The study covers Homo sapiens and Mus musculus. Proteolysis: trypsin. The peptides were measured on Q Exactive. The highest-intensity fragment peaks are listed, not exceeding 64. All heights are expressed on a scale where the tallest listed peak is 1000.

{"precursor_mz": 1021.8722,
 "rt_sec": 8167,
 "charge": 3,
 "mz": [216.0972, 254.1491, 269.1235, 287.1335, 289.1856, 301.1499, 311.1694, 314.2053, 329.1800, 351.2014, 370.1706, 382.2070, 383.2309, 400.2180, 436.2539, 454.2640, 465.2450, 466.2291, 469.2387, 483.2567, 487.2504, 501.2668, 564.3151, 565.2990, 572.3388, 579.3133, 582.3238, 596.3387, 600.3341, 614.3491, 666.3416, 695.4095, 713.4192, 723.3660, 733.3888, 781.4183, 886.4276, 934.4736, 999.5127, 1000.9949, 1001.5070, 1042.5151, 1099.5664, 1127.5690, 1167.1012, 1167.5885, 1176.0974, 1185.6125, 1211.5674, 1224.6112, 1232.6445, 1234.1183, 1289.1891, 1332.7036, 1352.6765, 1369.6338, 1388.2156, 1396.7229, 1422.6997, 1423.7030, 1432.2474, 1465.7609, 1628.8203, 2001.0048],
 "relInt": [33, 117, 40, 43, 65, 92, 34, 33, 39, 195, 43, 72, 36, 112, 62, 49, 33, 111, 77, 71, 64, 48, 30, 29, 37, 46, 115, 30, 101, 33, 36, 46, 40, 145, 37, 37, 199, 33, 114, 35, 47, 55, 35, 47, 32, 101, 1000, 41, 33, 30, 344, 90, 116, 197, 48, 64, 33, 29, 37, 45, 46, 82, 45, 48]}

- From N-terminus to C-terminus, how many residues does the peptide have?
  Length: 28 residues.

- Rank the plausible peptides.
  VTAQSIIPGILERDQEQSVIYGSIDFGK [99%]

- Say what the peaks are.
  351.2014: y3
466.2291: y4
579.3133: y5
666.3416: y6
723.3660: y7
886.4276: y8
999.5127: y9
1185.6125: y11
1042.5151: y18²⁺
1127.5690: y20²⁺
1176.0974: y21²⁺
1232.6445: y22²⁺
1289.1891: y23²⁺
1332.7036: y24²⁺
1396.7229: y25²⁺
1432.2474: y26²⁺
400.2180: b4
487.2504: b5
600.3341: b6
713.4192: b7
1388.2156: y25-NH3²⁺
254.1491: b3-H2O
382.2070: b4-H2O
469.2387: b5-H2O
582.3238: b6-H2O
695.4095: b7-H2O
572.3388: a6
216.0972: int(QS)
269.1235: int(AQS-H2O)
287.1335: int(AQS)
301.1499: int(TAQ)
311.1694: int(QSI-H2O)
314.2053: int(SII)
329.1800: int(QSI)

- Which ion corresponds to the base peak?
  The peak at m/z 1176.0974 belongs to y21²⁺, i.e. the last 21 residues (PGILERDQEQSVIYGSIDFGK), charge 2+.

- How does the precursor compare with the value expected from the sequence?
  The computed m/z is 1021.8714; the error is therefore +0.8 ppm.